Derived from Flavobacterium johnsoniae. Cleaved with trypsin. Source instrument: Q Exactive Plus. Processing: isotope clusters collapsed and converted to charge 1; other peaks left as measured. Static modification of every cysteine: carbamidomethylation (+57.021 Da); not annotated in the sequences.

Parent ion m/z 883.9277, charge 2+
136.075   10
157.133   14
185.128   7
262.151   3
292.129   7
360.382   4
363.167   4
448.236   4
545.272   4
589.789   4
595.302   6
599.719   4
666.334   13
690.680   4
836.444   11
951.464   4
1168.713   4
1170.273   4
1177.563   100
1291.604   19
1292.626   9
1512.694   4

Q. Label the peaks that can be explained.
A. 262.151 y2 | 448.236 y3 | 595.302 y4 | 666.334 y5 | 836.444 y7 | 951.464 y8 | 1177.563 y10 | 1291.604 y11 | 185.128 b2 | 157.133 a2 | 292.129 int(AGY) | 136.075 Imm-Y

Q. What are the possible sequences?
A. AIAGYNPEDAVAFWSR 0.99

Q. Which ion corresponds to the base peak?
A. It is y10 at m/z 1177.563: the last 10 residues (PEDAVAFWSR), charge 1+.

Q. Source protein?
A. Peptidase family M48 (SAMN05444388_115108, A0A1M5V2M0), residues 209 to 224.

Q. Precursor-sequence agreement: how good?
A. Error -0.9 ppm vs. calculated m/z 883.9285.

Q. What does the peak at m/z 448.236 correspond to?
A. That's y3 at m/z 448.236, in other words the last 3 residues (WSR), charge 1+.